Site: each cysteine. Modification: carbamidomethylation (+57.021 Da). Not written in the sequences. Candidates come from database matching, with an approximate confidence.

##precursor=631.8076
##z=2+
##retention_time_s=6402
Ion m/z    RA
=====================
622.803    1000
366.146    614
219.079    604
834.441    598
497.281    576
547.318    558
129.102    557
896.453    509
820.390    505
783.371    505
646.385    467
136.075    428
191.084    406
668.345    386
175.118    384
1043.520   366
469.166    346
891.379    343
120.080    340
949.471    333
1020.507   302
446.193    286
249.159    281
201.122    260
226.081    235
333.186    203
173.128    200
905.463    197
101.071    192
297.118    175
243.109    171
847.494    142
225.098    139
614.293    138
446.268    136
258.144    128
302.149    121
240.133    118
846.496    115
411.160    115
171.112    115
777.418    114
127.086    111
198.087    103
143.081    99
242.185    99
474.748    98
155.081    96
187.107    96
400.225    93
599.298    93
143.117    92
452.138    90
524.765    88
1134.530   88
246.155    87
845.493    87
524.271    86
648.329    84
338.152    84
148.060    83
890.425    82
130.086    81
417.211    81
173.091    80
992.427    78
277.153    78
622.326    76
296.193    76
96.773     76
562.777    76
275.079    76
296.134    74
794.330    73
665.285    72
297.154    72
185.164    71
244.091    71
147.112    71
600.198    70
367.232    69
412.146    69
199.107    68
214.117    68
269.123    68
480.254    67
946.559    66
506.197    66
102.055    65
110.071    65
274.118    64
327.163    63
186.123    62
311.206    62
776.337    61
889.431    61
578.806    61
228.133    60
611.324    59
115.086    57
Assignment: QNADGMVTISAR - 0.99
Monoisotopic mass: 1261.6085 Da; Error: -6.2 ppm; Matched intensity: 32%; Bonds covered: 10 of 11
Fragment ions:
622.803	parent-H2O 2+
834.441	y8
547.318	y5
646.385	y6
175.118	y1
469.166	b5-NH3
949.471	y9
1020.507	y10
226.081	b2-NH3
333.186	y3
101.071	a1
297.118	b3-NH3
243.109	b2
225.098	b2-H2O
446.268	y4
411.160	b4-H2O
777.418	y7
246.155	y2
296.134	b3-H2O
244.091	internal-ADG
600.198	b6-NH3
412.146	b4-NH3

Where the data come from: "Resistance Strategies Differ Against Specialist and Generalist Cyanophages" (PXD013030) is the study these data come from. Sample conditions: organism: Synechococcus; treatment: cyanophage infection. Digestion: trypsin. MS/MS on Q Exactive, fragmentation by HCD.